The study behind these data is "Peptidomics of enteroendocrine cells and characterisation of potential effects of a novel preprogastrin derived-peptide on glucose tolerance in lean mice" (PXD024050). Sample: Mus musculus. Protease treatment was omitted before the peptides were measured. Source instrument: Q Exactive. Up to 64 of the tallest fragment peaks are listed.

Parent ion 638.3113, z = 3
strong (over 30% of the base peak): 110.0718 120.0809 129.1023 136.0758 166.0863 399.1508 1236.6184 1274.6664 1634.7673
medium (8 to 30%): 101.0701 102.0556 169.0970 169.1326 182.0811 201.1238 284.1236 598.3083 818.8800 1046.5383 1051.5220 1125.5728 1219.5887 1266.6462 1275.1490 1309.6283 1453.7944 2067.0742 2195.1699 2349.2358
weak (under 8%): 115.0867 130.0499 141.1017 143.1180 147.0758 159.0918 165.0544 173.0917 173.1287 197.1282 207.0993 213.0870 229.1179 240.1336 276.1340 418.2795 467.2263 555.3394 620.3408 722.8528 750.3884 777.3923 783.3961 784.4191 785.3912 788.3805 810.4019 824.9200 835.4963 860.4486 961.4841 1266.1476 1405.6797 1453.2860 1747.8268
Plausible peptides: {"FQKGHPDLQGQPADDIF": "90%"}
Chemical formula: C86H125N23O27
Precursor error: +0.3 ppm
Matched intensity: 46%
Protein match: Protein ERGIC-53 (Lman1, Q9D0F3)
Location: 315-331
Labelled peaks: 101.0701 imm(Q); 110.0718 imm(H); 120.0809 imm(F); 166.0863 y1; 276.1340 b2; 284.1236 int(PAD); 399.1508 int(PADD); 598.3083 b5; 810.4019 b7; 1051.5220 b9; 1219.5887 b11-NH3; 1236.6184 b11; 1634.7673 b15; 1747.8268 b16